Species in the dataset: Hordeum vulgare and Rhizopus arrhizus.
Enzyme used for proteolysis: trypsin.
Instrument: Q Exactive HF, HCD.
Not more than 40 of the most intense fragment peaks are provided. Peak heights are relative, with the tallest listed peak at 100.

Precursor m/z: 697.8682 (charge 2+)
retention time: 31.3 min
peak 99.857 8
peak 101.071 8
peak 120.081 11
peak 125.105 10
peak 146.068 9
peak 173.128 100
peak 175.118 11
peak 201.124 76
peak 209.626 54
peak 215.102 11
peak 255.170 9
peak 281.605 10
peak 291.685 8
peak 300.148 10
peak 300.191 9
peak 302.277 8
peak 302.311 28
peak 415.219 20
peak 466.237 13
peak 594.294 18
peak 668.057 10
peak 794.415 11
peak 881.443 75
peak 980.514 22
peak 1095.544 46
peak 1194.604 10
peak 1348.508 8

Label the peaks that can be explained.
y1 175.118
y3 466.237
y4 594.294
y6 794.415
y7 881.443
y8 980.514
y9 1095.544
y10 1194.604
b2 201.124
b3 300.191
b4 415.219
a2 173.128
int VD 215.102
imm Q 101.071

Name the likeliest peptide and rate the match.
  SLVDVSTVQQYR: high

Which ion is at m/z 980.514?
m/z 980.514 represents y8, namely the last 8 residues (VSTVQQYR), charge 1+.

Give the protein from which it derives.
Ricin B lectin domain-containing protein (G6F51_003906, A0A9P7CDP2, Rhizopus oryzae), residues 3972 to 3983 (not unique: other genes encoding it, 1).

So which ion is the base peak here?
That's a2 at m/z 173.128, in other words the first 2 residues (SL), charge 1+, minus CO.

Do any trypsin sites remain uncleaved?
Count: 0.